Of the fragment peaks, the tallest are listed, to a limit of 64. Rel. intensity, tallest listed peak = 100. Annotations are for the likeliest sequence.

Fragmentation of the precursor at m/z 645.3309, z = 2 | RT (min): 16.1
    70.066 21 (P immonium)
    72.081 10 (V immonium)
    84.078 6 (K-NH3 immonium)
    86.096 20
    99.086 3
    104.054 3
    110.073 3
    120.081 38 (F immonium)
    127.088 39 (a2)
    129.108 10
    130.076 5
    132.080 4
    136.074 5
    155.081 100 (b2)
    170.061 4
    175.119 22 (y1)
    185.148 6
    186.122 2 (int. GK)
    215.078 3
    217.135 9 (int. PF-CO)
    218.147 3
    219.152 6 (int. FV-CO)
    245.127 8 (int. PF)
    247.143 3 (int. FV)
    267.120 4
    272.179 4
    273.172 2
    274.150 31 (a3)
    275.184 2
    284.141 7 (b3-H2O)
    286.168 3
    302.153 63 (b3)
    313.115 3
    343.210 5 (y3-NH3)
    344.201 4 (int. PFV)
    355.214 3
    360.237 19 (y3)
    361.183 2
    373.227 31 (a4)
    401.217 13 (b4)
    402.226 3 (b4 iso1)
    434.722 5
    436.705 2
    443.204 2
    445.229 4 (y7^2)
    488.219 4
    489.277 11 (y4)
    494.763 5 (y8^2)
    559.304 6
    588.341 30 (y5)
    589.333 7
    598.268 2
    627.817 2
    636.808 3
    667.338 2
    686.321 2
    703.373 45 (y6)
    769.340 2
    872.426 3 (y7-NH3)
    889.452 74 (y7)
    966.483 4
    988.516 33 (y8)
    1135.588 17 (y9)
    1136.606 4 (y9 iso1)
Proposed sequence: GPFVWDVEGKR
ID confidence: 0.99
Formula: C60H88N16O16
Monoisotopic mass: 1288.6564 Da
Matched intensity: 83%
Cleavages seen: 8 of 10
Neutral mass: 1288.647 Da
Peptide ends: one end was not made by the enzyme

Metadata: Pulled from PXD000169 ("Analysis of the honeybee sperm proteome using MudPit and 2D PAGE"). Sample from Apis mellifera. Sample details: material: sperm; time: adult male, 2-3 weeks after emergence; method: MudPIT, strong cation exchange then C18, Agilent QTOF. Cleavage enzyme: trypsin.